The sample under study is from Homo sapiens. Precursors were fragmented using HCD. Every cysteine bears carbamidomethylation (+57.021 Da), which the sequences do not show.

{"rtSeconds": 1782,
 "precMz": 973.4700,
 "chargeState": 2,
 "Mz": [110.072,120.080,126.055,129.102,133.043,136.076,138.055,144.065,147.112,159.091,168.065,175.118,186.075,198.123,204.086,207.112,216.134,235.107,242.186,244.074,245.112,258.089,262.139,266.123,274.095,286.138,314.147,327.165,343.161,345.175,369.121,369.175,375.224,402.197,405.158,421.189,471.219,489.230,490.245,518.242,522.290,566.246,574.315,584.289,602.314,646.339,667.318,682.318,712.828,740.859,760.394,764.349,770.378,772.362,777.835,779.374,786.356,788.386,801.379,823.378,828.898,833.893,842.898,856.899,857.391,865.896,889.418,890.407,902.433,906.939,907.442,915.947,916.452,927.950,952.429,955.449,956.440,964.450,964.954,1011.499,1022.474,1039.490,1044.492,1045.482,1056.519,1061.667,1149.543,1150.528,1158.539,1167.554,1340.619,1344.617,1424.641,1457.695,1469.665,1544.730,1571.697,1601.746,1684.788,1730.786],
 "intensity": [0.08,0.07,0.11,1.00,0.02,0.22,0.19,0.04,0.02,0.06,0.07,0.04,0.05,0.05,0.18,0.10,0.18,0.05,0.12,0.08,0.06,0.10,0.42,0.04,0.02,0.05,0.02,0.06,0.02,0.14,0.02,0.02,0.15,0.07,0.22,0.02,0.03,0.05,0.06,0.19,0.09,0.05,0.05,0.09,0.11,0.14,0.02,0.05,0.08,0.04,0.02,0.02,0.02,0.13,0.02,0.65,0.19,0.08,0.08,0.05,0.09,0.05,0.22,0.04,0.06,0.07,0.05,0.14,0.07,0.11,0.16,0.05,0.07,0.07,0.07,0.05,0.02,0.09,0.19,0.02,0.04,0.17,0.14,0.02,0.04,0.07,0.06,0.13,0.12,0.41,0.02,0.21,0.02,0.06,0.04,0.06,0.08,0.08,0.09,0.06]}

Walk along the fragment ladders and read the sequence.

The precursor is at m/z 973.4700, its charge is 2+, and its neutral mass is 1944.925 Da.

y-ion ladder, read starting at the C-terminus, from H2O plus a proton (19.018):
y2 262.139: +243.121 = perhaps D + K, or R + S (order unknown)
y3 375.224: +113.085 = L/I
y4 522.290: +147.066 = F
y5 682.318: +160.028 = C(+57.02)
y6 779.374: +97.056 = P
y7 907.442: +128.068 = Q
y8 1044.492: +137.050 = H
y9 1158.539: +114.047 = N
y10 1344.617: +186.078 = W
y11 1457.695: +113.078 = L/I
y12 1544.730: +87.035 = S
y13 1601.746: +57.016 = G
y14 1730.786: +129.040 = E
From: last y ion; to: whole peptide (MH+); difference: 215.15 = perhaps K + S (order unknown)

Take a proton (1.007) as the start and read the b series from the N-terminus:
b2 216.134: +215.127 = perhaps K + S (order unknown)
b3 345.175: +129.041 = E
b4 402.197: +57.022 = G
b5 489.230: +87.033 = S
b6 602.314: +113.084 = L/I
b7 788.386: +186.072 = W
b8 902.433: +114.047 = N
b9 1039.490: +137.057 = H
b10 1167.554: +128.064 = Q
b12 1424.641: +257.087 = perhaps C(+57.02) + P, or E + Q (order unknown)
b13 1571.697: +147.056 = F
b14 1684.788: +113.091 = L/I
From the final b ion to the full peptide (MH+, water subtracted): 243.13 = perhaps D + K, or R + S (order unknown)

From these steps alone: (215.127 Da)EGSLWNHQPCFL(243.121 Da). I and L are not distinguished.

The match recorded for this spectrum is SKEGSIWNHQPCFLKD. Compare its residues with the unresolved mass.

SK accounts for the 215.127 gap (calc. 215.127).
KD accounts for the 243.121 gap (calc. 243.122).
The peptide's calculated mass is 1944.915 Da.

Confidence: high
Peaks accounted for: [(110.072, "imm(H)"), (120.080, "imm(F)"), (133.043, "imm(C(cam))"), (159.091, "imm(W)"), (198.123, "b2-H2O"), (216.134, "b2"), (242.186, "int LK"), (245.112, "y2-NH3"), (258.089, "int PC"), (262.139, "y2"), (266.123, "int HQ"), (327.165, "b3-H2O"), (345.175, "b3"), (375.224, "y3"), (402.197, "b4"), (405.158, "int PCF"), (421.189, "int CFL"), (471.219, "b5-H2O"), (489.230, "b5"), (518.242, "int PCFL"), (522.290, "y4"), (566.246, "int WNHQ"), (574.315, "a6"), (584.289, "b10 2+"), (602.314, "b6"), (646.339, "int PCFLK"), (682.318, "y5"), (712.828, "b12 2+"), (760.394, "a7"), (764.349, "y12-NH3 2+"), (770.378, "b7-H2O"), (777.835, "b13-NH3 2+"), (779.374, "y6"), (786.356, "b13 2+"), (788.386, "b7"), (801.379, "y13 2+"), (833.893, "b14-H2O 2+"), (842.898, "b14 2+"), (856.899, "y14-H2O 2+"), (857.391, "y14-NH3 2+"), (865.896, "y14 2+"), (889.418, "y7-H2O"), (890.407, "y7-NH3"), (902.433, "b8"), (906.939, "b15 2+"), (907.442, "y7"), (964.450, "prec-H2O 2+"), (964.954, "prec-NH3 2+"), (1011.499, "a9"), (1022.474, "b9-NH3"), (1039.490, "b9"), (1044.492, "y8"), (1149.543, "b10-H2O"), (1150.528, "b10-NH3"), (1158.539, "y9"), (1167.554, "b10"), (1344.617, "y10"), (1424.641, "b12"), (1457.695, "y11"), (1544.730, "y12"), (1571.697, "b13"), (1601.746, "y13"), (1684.788, "b14"), (1730.786, "y14")]